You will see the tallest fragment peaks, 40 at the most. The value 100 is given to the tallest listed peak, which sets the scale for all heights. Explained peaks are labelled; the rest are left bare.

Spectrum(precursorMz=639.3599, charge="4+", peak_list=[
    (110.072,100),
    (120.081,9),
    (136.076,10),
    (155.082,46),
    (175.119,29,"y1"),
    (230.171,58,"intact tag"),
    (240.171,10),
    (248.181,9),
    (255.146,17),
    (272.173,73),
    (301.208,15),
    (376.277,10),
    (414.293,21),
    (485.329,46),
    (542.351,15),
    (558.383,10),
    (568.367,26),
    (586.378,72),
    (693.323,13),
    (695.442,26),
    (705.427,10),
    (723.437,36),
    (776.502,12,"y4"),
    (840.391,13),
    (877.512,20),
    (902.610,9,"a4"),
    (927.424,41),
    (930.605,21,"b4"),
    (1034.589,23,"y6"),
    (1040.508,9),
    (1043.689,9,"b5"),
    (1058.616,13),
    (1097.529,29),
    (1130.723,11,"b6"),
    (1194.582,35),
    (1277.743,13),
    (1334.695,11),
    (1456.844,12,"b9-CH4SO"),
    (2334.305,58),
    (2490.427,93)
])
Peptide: (tmt)-K(tmt)LTELSM(ox)QDEELMK(tmt)R (0.90)
Modifications: a TMT 6/10/11-plex tag on the N-terminus, a TMT 6/10/11-plex tag on K1, oxidation on M7 and a TMT 6/10/11-plex tag on K14 | Elemental formula: C101[13C]12H195N24[15N]3O34S2 | Calculated mass: 2553.4115 Da | Explained intensity: 17% | Backbone bonds with an ion: 6 of 14 | Source protein: Mitochondrial import inner membrane translocase subunit Tim10 (TIMM10, P62072) | Residues: 68-82 | Residues the ladder does not order: K1-E4, M7-D9, L12-K14

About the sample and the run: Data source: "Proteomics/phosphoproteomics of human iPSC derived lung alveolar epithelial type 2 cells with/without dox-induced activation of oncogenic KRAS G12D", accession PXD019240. Derived from Homo sapiens. Conditions of this sample: strain: iPSC line with NKX2-1 GFP and SFTPC tdTomato reporters; material: iPSC-derived alveolar epithelial type 2 cells; genotype: doxycycline-inducible KRAS G12D in AAVS1; extract: whole proteome; tmt mix: doxycycline vs vehicle. Protein cleavage by trypsin. Instrument = Q Exactive HF-X. Fragment m/z values are singly charged equivalents where a charge could be assigned, and as recorded otherwise.